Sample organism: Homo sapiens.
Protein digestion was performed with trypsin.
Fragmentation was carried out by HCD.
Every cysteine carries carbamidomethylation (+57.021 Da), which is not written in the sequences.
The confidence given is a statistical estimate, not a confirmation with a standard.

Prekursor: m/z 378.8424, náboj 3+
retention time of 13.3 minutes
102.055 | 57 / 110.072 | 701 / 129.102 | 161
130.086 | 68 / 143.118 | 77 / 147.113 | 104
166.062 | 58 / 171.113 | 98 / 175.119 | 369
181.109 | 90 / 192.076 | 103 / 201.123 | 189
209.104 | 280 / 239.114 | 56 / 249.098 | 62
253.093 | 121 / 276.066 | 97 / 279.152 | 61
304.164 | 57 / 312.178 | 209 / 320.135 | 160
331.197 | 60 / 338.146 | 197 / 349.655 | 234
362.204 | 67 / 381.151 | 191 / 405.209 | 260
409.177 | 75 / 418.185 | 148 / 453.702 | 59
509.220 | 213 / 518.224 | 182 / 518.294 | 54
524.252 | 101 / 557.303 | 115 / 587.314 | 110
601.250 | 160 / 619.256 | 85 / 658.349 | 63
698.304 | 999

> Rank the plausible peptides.
VEAHPCEHR (confidence 99%)

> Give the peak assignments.
y1 +R at 175.119, y2 +H at 312.178, y4 +CE at 601.250, y5 +P at 698.304, y5^2 at 349.655, y6^2 +H at 418.185, y7^2 +A at 453.702, y8^2 +E at 518.224, y6-H2O^2 at 409.177, y8-H2O^2 at 509.220, a2 at 201.123, internal AH-CO at 181.109, internal AH at 209.104, internal EAH-H2O at 320.135, internal EAH at 338.146, immonium E at 102.055, immonium H at 110.072